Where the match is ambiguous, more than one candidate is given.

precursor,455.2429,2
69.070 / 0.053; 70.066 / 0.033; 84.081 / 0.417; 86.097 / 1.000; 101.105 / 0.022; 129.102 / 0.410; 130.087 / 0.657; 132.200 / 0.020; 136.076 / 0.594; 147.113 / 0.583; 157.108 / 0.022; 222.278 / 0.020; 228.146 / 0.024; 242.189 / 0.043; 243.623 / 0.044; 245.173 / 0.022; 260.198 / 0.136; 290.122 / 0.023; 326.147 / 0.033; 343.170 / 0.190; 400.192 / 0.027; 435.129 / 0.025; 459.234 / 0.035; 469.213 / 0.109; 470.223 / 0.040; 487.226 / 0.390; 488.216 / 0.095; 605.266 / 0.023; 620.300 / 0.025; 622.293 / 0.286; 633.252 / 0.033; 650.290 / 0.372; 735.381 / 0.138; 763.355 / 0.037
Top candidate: RADGSYIK
Certainty: confident
Molecular formula: C39H64N12O13
Theoretical neutral mass: 908.4716 Da
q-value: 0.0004
Species: Streptococcus pneumoniae
Observed mass: 908.471 Da
Stretches of unproven order: R1-A2
What each peak is: Imm-K-NH3 at 84.081, Imm-L/I at 86.097, y1-H2O at 129.102, y1-NH3 at 130.087, Imm-Y at 136.076, y1 at 147.113, b2 at 228.146, y2 at 260.198, b3-NH3 at 326.147, b3 at 343.170, b4 at 400.192, a5 at 459.234, b5-H2O at 469.213, b5 at 487.226, a6 at 622.293, b6 at 650.290

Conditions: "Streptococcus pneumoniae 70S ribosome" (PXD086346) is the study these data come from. Source organism: Streptococcus pneumoniae TIGR4. Recorded for this sample: strain: TIGR4; material: purified 70S ribosome; genotype: wild type; extract: in-gel trypsin digest, three gel slices. Digest: trypsin. These spectra were measured on Q Exactive HF.